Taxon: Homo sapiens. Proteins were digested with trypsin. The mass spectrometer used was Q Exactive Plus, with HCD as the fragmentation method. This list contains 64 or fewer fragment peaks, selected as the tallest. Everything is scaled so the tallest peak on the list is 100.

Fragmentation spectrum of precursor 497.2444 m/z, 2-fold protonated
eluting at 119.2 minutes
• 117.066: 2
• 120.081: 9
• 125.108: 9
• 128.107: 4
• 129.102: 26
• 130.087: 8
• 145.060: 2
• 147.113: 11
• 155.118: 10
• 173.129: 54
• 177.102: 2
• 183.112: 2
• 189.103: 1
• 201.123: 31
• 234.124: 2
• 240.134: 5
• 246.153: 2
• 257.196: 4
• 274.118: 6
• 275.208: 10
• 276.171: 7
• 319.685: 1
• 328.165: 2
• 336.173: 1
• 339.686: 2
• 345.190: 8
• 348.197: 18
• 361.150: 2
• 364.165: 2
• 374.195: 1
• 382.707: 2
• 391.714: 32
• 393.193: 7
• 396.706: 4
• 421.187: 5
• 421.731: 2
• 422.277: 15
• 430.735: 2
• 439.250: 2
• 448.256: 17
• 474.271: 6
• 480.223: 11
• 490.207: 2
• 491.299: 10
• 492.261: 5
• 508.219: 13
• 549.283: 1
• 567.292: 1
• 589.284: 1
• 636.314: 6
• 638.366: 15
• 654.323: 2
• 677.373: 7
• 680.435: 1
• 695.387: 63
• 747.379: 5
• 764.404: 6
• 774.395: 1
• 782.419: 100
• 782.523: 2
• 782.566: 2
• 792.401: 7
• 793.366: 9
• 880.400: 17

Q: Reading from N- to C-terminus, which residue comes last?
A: K, that is, lysine.

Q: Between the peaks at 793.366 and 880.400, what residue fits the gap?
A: A difference of 87.034 is observed; it matches serine (S), residue mass 87.032.

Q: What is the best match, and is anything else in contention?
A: LSGFS[+79.9663]FKK
Conf.: almost certain

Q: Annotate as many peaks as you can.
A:
y1 147.113
y2 275.208
y3 422.277
y6 793.366
y7 880.400
b2 201.123
y1-H2O 129.102
y1-NH3 130.087
y2-H2O 257.196
y4-H3PO4 491.299
y4-H3PO4++ 246.153
y5-H3PO4 638.366
y5-H3PO4++ 319.685
y6-H3PO4 695.387
y6-H3PO4++ 348.197
y7-H3PO4 782.419
y7-H3PO4++ 391.714
b2-H2O 183.112
b3-H2O 240.134
a2 173.129
parent-H3PO4++ 448.256
internal SG-CO 117.066
internal SG 145.060
internal FK 276.171
imm F 120.081

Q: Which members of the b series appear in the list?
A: b2.

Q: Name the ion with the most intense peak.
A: m/z 782.419 corresponds to y7-H3PO4, i.e. the last 7 residues (SGFSFKK), charge 1+ after loss of phosphoric acid.

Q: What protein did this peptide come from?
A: Myristoylated alanine-rich C-kinase substrate (MARCKS, P29966), residues 166 to 173.

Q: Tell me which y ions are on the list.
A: y1, y2, y3, y6 and y7.